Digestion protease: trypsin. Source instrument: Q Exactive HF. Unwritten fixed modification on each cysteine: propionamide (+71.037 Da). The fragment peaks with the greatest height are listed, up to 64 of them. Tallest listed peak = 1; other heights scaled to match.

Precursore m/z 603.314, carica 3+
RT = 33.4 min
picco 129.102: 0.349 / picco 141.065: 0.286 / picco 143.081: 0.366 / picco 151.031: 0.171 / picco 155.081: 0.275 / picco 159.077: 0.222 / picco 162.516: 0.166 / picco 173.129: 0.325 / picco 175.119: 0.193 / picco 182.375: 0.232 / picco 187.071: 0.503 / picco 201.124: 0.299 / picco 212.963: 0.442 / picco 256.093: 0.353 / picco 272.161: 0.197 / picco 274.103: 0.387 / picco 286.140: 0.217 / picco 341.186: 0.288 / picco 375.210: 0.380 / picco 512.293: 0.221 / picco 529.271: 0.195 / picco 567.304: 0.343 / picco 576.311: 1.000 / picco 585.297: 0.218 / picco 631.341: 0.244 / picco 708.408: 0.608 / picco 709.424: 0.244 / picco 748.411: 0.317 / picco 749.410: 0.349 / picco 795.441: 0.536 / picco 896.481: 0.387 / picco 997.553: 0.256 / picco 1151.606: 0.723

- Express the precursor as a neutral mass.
  Applying (m/z − 1.00728) × 3 yields 1806.920 Da.

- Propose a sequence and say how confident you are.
  1. ADSLAAQPGTTSPVVHTR (high, 99%)

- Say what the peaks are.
  143.081 is internal AA, 155.081 is internal PG, 159.077 is a2, 173.129 is internal SL-CO, 175.119 is y1, 187.071 is b2, 201.124 is internal SL, 256.093 is b3-H2O, 272.161 is internal SLA, 274.103 is b3, 286.140 is internal TSP, 512.293 is y4, 529.271 is b6, 567.304 is y11-H2O(2+), 576.311 is y11(2+), 631.341 is y12-H2O(2+), 708.408 is y6, 795.441 is y7, 896.481 is y8, 997.553 is y9, 1151.606 is y11

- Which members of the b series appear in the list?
  b2, b3 and b6.

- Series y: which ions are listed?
  y1, y4, y6, y7, y8, y9 and y11.

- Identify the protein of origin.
  Nuclear pore complex protein Nup153 (NUP153, A0A3Q1MAS6), residues 623 to 640.

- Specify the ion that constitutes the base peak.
  The peak at m/z 576.311 is assigned to y11(2+), which represents the last 11 residues (PGTTSPVVHTR), charge 2+.